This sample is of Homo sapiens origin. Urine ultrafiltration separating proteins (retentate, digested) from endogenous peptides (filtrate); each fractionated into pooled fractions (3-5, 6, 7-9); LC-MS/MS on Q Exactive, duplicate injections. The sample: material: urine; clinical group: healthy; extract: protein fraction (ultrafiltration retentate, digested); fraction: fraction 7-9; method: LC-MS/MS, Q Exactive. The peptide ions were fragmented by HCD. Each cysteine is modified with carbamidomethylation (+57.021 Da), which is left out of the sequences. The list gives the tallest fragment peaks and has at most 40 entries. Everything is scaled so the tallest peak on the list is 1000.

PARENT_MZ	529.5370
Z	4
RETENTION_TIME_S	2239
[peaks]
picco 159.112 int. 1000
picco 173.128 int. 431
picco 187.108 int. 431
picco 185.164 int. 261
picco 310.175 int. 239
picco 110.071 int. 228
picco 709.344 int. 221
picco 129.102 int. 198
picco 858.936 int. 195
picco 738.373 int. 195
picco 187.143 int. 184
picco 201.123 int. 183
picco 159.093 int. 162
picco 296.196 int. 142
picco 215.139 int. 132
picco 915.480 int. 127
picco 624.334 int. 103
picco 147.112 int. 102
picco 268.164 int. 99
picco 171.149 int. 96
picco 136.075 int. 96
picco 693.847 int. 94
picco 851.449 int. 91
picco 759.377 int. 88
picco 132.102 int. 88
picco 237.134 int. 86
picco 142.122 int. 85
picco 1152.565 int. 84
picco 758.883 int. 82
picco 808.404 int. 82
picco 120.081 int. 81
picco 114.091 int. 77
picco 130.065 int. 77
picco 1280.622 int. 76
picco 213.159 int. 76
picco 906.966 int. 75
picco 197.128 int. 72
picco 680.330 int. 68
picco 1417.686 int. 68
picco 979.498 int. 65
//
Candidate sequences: {"VSVLTVVHQDWLNGKEYK": "confident, 99%"}
Molecular formula: C97H151N25O28
Calculated monoisotopic mass: 2114.1160 Da
Mass error: +1.3 ppm
From protein: Immunoglobulin heavy constant gamma 2 (IGHG2, P01859)
Species: Homo sapiens
Order not fixed by the main ion series: V1-S2, D10-L12, G14-E16
Peak assignments: y1 = 147.112 | y2 = 310.175 | y5 = 624.334 | y6 = 738.373 | y9 = 1152.565 | y10 = 1280.622 | y11 = 1417.686 | y11 2+ = 709.344 | y12 2+ = 758.883 | y13 2+ = 808.404 | y14 2+ = 858.936 | y15 2+ = 915.480 | b2 = 187.108 | y1-H2O = 129.102 | y15-NH3 2+ = 906.966 | b3-H2O = 268.164 | a2 = 159.112 | internal TV-CO = 173.128 | internal VL-CO = 185.164 | internal LT-CO = 187.143 | internal LT-H2O = 197.128 | internal TV = 201.123 | internal VL = 213.159 | internal LT = 215.139 | internal VH = 237.134 | imm(H) = 110.071 | imm(Y) = 136.075 | imm(W) = 159.093